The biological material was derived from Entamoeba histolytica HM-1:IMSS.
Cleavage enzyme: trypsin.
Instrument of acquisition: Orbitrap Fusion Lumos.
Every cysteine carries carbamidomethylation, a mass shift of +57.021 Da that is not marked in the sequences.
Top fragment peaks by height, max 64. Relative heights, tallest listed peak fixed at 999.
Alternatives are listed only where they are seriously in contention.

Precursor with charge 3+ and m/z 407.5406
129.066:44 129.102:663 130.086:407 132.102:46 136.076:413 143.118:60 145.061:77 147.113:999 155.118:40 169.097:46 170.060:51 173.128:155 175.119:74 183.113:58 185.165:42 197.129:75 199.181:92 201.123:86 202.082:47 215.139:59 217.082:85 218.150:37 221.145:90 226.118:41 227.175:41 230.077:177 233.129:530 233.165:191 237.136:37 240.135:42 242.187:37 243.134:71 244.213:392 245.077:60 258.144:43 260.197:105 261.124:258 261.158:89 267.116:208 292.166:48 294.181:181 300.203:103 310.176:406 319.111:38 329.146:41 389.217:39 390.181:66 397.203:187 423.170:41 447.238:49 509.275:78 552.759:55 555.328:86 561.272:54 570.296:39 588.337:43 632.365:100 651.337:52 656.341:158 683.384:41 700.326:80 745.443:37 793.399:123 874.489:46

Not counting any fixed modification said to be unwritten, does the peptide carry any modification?
None to report.

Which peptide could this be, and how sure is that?
VNDVHFTNFK
ID confidence: 99%

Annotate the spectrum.
129.102 -> y1-H2O+, 130.086 -> y1-NH3+, 147.113 -> y1+, 294.181 -> y2+, 329.146 -> b3+, 397.203 -> y6++, 509.275 -> y4+, 552.759 -> y9-NH3++, 561.272 -> y9++, 656.341 -> y5+, 793.399 -> y6+

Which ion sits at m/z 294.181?
m/z 294.181 is y2+: the last 2 residues (FK), charge 1+.

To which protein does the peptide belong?
Uncharacterized protein (EHI_152070, C4LSP6), residues 255 to 264.

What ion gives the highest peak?
The peak at m/z 147.113 is the ion y1+, which here means the last residue (K), charge 1+.

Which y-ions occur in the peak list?
y1, y2, y4, y5, y6 and y9.